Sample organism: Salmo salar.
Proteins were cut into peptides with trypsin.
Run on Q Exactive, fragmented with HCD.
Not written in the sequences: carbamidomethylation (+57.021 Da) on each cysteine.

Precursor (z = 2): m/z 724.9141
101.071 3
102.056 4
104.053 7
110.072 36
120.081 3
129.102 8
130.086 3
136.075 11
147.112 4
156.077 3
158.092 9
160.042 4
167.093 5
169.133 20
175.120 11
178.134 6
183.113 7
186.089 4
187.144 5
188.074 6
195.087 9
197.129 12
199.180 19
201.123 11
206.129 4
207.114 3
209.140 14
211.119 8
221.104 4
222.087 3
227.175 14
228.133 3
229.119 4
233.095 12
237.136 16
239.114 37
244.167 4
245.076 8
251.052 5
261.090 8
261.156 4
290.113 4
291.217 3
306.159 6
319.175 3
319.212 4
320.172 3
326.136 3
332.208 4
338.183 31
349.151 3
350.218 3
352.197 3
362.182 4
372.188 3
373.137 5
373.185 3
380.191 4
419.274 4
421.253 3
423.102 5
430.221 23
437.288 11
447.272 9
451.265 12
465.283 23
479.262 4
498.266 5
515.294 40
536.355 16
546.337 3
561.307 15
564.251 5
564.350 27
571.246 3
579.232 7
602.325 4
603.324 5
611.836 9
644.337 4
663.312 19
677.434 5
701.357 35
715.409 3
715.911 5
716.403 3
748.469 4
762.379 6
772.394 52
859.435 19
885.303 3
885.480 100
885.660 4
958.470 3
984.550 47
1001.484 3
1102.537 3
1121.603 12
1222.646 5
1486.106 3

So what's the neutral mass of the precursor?
Evaluating 2 × (m/z − 1.00728) gives 1447.814 Da.

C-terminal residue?
Arginine, R.

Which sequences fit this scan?
LITHVLAGEPVGSR
P(correct): 99%

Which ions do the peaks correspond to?
  885.480 y9
  772.394 y8
  984.550 y10
  515.294 y5
  239.114 internal TH
  110.072 immonium H
  701.357 y7
  338.183 internal THV
  564.350 b5
  465.283 b4
  169.133 internal PV-CO
  199.180 a2
  536.355 a5
  237.136 internal HV
  561.307 y11²⁺
  227.175 b2
  209.140 internal HV-CO
  197.129 internal PV
  451.265 internal ITHV
  1121.603 y11
  175.120 y1
  437.288 a4
  611.836 y12²⁺
  447.272 b4-H2O
  158.092 y1-NH3
  211.119 internal TH-CO
  1222.646 y12
  498.266 y5-NH3
  603.324 y12-NH3²⁺
  677.434 b6
  715.911 precursor-H2O²⁺
  748.469 b7
  102.056 immonium E
  221.104 internal TH-H2O
  644.337 y6
  352.197 internal ITH
  350.218 internal HVL
  421.253 internal HVLA
  546.337 b5-H2O
  716.403 precursor-NH3²⁺
  320.172 internal THV-H2O
  319.175 y3

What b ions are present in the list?
b2, b4, b5, b6 and b7.

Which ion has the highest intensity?
You are looking at y9 at m/z 885.480, which corresponds to the last 9 residues (LAGEPVGSR), charge 1+.

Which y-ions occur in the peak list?
y1, y3, y5, y6, y7, y8, y9, y10, y11 and y12.

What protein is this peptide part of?
L-lactate dehydrogenase (LOC106573043, A0A1S3MJX7), residues 7 to 20.